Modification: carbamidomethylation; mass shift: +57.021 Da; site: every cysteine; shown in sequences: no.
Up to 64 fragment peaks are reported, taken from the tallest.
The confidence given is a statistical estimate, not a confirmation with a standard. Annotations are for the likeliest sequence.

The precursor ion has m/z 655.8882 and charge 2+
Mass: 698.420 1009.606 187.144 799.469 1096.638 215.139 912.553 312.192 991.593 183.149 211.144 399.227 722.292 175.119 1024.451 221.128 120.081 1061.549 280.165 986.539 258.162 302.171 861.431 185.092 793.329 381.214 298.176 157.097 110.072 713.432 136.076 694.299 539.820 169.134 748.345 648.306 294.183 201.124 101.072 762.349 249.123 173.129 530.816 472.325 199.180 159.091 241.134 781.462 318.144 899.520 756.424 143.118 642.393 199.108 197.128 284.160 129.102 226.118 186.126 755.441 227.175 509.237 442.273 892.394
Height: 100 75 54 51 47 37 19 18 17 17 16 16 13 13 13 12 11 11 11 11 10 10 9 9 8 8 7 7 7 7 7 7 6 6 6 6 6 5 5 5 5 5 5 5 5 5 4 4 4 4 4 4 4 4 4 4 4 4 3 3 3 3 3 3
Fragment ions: 698.420 is y6; 1009.606 is y9; 187.144 is a2; 799.469 is y7; 1096.638 is y10; 215.139 is b2; 912.553 is y8; 312.192 is int. PLT; 991.593 is y9-H2O; 183.149 is int. PL-CO; 211.144 is int. PL; 399.227 is b4; 175.119 is y1; 280.165 is int. LSP-H2O; 302.171 is b3; 185.092 is int. SP; 381.214 is b4-H2O; 298.176 is int. LSP; 157.097 is int. SP-CO; 539.820 is y10-H2O^2; 294.183 is int. PLT-H2O; 201.124 is int. LS; 173.129 is int. LS-CO; 472.325 is y4; 199.180 is int. II-CO; 781.462 is y7-H2O; 199.108 is int. TP; 197.128 is b2-H2O; 284.160 is b3-H2O; 227.175 is int. II
Interpretation: TLSPLTPEIIAR, probability 99%
From protein: Eukaryotic translation initiation factor 2 subunit gamma (SMACR_00630, A0A8S8ZV65)
Residues: 69-80
Organism: Sordaria macrospora
Residues the ladder does not order: T1-L2, P7-E8, I9-A11

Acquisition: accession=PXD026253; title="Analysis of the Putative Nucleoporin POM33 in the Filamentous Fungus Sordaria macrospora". This sample is of Sordaria macrospora origin. Sample conditions: material: mycelium; medium: biomalt maize medium (BMM), liquid; time: 3 days growth; extract: anti-TagRFP-T pulldown, in-gel tryptic digest. The digest was prepared with trypsin. Analysis was carried out on Q Exactive HF. Where isotope peaks gave a fragment's charge, it was converted to its singly charged m/z.